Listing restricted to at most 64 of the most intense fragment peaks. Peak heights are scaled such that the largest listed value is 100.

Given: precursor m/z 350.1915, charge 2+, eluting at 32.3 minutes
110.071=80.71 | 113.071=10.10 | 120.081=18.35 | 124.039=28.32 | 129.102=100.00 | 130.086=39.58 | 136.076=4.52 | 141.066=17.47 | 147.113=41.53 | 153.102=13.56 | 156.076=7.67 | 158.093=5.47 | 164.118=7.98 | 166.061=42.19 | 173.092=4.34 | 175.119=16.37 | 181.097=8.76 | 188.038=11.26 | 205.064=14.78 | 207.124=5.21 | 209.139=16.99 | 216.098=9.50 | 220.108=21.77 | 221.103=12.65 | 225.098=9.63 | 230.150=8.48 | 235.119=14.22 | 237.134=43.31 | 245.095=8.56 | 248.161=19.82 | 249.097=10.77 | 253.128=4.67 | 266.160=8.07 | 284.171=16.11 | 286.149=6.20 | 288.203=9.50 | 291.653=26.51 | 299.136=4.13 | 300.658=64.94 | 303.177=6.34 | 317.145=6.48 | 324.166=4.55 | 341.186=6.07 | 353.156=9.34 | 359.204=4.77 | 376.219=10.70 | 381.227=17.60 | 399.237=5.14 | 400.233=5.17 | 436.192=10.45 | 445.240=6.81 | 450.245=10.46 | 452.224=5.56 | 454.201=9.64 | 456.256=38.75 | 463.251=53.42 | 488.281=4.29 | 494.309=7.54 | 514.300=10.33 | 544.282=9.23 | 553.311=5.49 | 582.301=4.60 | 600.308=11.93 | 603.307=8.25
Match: VHSGATK
Estimated probability: 0.98
Runners-up: -
PTMs: none; Chemical formula: C29H50N10O10; Error: -3.8 ppm; Matched intensity: 55%; Source protein: Bleomycin hydrolase (Blmh, Q8R016); Residues: 196-202; Neutral mass: 698.368 Da; Specificity: one end was not made by the enzyme
Peaks accounted for:
y1	147.113
y2	248.161
y4	376.219
y5	463.251
y6	600.308
y6(2+)	300.658
b2	237.134
b3	324.166
b5	452.224
y1-18	129.102
y1-17	130.086
y2-18	230.150
y5-18	445.240
y6-18	582.301
y6-18(2+)	291.653
a2	209.139
p-18(2+)	341.186
internal AT	173.092
internal SGA	216.098
internal HS	225.098
internal SGAT	317.145
internal HSGA	353.156
imm H	110.071

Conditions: Taxon: Mus musculus. FASP digestion (TCEP reduction, iodoacetamide alkylation, trypsin/LysC), C18 StageTip desalting; nanoLC on 50 cm C18 column, 150 min gradient, Orbitrap Exploris 480, data-dependent HCD acquisition, label-free quantification. Cleaved with trypsin. Fragment spectra were generated by HCD and measured on Orbitrap Exploris 480.